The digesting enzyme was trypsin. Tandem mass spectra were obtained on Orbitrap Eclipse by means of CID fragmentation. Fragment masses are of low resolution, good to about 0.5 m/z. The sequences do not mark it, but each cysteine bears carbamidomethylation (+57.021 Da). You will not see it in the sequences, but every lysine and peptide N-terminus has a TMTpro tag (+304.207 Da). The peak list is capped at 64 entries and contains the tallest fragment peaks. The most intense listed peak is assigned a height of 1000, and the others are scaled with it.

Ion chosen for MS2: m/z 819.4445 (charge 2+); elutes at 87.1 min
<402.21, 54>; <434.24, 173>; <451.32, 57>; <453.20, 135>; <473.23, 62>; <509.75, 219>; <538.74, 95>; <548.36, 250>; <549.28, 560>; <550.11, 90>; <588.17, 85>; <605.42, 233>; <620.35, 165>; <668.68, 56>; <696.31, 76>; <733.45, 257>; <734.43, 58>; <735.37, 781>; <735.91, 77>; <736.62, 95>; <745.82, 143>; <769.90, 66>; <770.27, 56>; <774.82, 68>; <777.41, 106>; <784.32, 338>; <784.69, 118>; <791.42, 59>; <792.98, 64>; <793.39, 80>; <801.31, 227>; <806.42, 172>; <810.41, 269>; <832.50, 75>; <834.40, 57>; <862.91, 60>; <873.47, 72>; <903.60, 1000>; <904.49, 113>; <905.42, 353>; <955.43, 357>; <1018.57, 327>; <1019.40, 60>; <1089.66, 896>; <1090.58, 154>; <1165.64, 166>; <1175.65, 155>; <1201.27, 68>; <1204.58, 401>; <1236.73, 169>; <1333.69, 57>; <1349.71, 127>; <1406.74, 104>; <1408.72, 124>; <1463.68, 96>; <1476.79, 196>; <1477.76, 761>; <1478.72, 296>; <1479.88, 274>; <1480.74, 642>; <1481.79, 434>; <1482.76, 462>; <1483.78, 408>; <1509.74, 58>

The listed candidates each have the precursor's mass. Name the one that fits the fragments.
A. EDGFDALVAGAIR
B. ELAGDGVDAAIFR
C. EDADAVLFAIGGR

Candidate C. b and y ions matched: 6 for A, 4 for B and 20 for C.

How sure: very strong
Fragment ions: y4 at 402.21; y5 +A at 473.23; y7 +LF at 733.45; y8 +V at 832.50; y9 +A at 903.60; y10 +D at 1018.57; y10++ at 509.75; y11 +A at 1089.66; y12 +D at 1204.58; b1 +E at 434.24; b2 +D at 549.28; b4 +AD at 735.37; b5 +A at 806.42; b6 +V at 905.42; b8 +LF at 1165.64; b9 +A at 1236.73; b10 +I at 1349.71; b11 +G at 1406.74; b12 +G at 1463.68; b3 or y6 at 620.35; precursor-H2O++ at 810.41; b2 isotope at 550.11; y7 isotope at 734.43; y9 isotope at 904.49; y10 isotope at 1019.40; y11 isotope at 1090.58